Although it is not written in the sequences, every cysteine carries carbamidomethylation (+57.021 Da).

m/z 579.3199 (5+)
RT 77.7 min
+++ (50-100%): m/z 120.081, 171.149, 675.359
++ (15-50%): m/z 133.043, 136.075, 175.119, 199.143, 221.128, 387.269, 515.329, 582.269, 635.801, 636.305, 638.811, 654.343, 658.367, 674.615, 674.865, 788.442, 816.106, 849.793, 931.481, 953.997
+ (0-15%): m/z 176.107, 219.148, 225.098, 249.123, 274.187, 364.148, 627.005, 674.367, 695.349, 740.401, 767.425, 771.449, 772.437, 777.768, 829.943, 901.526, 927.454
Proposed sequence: VVFTDLGNKDLNRDKIYLICQIVR, probability 90%
Monoisotopic mass: 2891.5691 Da
Protein match: Dedicator of cytokinesis protein 2 (DOCK2, Q92608)
Residues: 278-301
Observed mass: 2891.563 Da
Labelled peaks: y1 at 175.119, y2 at 274.187, y3 at 387.269, y4 at 515.329, y6 at 788.442, y7 at 901.526, y19^3 at 777.768, y20^3 at 816.106, y21^3 at 849.793, b2 at 199.143, a2 at 171.149, internal FT-CO at 221.128, internal FT at 249.123, internal FTD at 364.148, immonium F at 120.081, immonium C(cam) at 133.043, immonium Y at 136.075

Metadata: The sample derives from Homo sapiens. Sample conditions: extract: whole proteome; method: triplex SILAC (light/medium/heavy), basic reversed-phase fractionation, Q Exactive; silac mix: light lenalidomide 1 uM, medium lenalidomide 10 uM, heavy DMSO; fraction: 06. Cleavage enzyme: trypsin. Fragmented using HCD.